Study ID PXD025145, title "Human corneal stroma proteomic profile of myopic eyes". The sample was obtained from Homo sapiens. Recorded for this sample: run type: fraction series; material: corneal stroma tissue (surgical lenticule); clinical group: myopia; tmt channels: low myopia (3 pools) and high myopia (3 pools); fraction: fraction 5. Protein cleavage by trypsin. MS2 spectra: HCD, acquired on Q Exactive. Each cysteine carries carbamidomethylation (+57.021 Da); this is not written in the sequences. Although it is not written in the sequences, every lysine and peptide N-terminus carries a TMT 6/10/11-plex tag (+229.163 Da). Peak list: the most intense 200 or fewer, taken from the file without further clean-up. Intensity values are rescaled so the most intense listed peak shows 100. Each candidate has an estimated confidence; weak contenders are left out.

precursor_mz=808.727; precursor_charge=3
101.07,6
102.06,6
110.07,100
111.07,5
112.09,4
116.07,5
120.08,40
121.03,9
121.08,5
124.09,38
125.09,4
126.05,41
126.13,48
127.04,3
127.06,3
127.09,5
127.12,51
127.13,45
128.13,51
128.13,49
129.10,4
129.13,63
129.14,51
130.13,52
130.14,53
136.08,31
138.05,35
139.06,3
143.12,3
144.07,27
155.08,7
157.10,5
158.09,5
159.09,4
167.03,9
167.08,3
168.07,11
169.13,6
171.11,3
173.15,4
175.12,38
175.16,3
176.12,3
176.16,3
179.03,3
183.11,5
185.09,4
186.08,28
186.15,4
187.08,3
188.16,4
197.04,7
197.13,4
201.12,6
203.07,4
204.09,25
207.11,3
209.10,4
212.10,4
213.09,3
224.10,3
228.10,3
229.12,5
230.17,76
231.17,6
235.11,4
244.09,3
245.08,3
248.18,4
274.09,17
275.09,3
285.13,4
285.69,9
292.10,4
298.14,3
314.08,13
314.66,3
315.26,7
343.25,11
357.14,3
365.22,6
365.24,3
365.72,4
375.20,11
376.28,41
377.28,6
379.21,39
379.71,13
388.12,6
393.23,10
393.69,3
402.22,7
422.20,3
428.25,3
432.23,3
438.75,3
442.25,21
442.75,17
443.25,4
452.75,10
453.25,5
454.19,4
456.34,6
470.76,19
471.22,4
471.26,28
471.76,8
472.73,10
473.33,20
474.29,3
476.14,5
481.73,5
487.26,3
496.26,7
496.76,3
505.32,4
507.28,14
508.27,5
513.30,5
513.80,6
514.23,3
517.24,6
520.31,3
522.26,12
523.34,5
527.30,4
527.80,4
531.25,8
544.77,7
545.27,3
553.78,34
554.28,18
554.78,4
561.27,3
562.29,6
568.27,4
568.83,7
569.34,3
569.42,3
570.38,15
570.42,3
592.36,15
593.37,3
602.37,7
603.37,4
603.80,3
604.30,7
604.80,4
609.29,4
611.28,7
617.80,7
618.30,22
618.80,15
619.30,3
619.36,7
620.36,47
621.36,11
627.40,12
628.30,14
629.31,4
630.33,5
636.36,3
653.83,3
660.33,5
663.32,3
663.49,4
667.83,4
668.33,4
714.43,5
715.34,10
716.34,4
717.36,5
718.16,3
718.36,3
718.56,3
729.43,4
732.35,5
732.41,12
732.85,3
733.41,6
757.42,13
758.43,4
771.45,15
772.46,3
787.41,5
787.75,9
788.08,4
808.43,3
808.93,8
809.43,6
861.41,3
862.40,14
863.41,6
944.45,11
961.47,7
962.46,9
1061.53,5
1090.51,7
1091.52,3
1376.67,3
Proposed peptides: {"YGGLHFSDQ(deam)VEVFSPPGSDR": "98%"}
Calculated mass: 2423.1596 Da | Matched intensity: 56% | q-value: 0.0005 | Protein: Collagen alpha-2(VI) chain (COL6A2, P12110) | Measured neutral mass: 2423.159 Da
Matched peaks: 102.06: immonium E | 110.07: immonium H | 111.07: immonium H M+1 | 112.09: immonium R-NH3 | 120.08: immonium F | 121.08: immonium F M+1 | 126.13: reporter | 127.12: reporter | 127.13: reporter | 128.13: reporter | 128.13: reporter | 129.13: reporter | 129.14: reporter | 130.13: reporter | 130.14: reporter | 136.08: immonium Y | 158.09: y1-NH3 | 175.12: y1 | 176.12: y1 M+1 | 230.17: cleaved tag | 231.17: cleaved tag M+1 | 314.66: y6++ | 357.14: int PGSD | 365.24: a1 | 379.21: b5++ | 379.71: b5++ M+1 | 393.23: b1 | 452.75: b6++ | 453.25: b6++ M+1 | 454.19: int PPGSD | 472.73: y9-NH3++ | 487.26: b7-H2O++ | 496.26: b7++ | 496.76: b7++ M+1 | 507.28: b3 | 514.23: y5-NH3 | 531.25: y5 | 544.77: b8-H2O++ | 545.27: b8-H2O++ M+1 | 553.78: b8++ | 554.28: b8++ M+1 | 554.78: b8++ M+2 | 592.36: a4 | 593.37: a4 M+1 | 609.29: b9-H2O++ | 611.28: y6-NH3 | 618.30: b9++ | 618.80: b9++ M+1 | 619.30: b9++ M+2 | 620.36: b4 | 621.36: b4 M+1 | 628.30: y6 | 629.31: y6 M+1 | 667.83: b10++ | 668.33: b10++ M+1 | 715.34: y7 | 716.34: y7 M+1 | 729.43: a5 | 732.35: b11++ | 732.85: b11++ M+1 | 757.42: b5 | 758.43: b5 M+1 | 862.40: y8 | 863.41: y8 M+1 | 944.45: y9-NH3 | 961.47: y9 | 1090.51: y10 | 1091.52: y10 M+1